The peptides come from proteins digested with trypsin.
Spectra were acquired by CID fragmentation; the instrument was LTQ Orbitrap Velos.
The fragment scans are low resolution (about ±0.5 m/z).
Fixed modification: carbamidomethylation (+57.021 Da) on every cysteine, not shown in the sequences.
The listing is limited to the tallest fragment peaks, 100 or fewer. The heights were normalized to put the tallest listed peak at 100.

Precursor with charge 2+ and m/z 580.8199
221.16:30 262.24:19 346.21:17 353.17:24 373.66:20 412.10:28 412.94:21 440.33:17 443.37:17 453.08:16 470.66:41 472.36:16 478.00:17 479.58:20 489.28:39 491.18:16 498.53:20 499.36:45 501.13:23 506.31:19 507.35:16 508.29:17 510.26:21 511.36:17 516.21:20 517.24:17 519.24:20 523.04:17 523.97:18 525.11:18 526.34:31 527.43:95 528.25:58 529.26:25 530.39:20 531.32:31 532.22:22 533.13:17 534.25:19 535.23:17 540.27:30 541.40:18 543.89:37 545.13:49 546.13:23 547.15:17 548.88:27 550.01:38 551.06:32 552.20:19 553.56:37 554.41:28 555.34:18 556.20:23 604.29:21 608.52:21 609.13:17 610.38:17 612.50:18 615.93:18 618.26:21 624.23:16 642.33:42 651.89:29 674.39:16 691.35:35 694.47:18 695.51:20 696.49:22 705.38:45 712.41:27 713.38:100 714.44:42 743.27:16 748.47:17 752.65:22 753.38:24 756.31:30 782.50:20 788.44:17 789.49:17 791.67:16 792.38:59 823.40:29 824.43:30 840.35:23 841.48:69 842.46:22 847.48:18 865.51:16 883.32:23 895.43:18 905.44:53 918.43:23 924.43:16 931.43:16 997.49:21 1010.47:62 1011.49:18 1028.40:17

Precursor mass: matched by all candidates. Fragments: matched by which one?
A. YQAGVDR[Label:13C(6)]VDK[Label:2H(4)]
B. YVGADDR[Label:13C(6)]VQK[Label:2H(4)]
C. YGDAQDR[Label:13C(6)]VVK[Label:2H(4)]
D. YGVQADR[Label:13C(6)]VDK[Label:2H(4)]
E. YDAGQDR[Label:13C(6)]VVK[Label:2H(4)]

D fits best. Totals of matched b and y ions: 7 for A, 6 for B, 8 for C, 11 for D and 5 for E.

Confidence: almost certain
Peak assignments: 221.16 b2, 499.36 y9++, 519.24 b5, 527.43 y4, 642.33 y5, 713.38 y6, 714.44 y6 isotope, 841.48 y7, 842.46 y7 isotope, 895.43 b8, 997.49 y9, 1010.47 b9, 1011.49 b9 isotope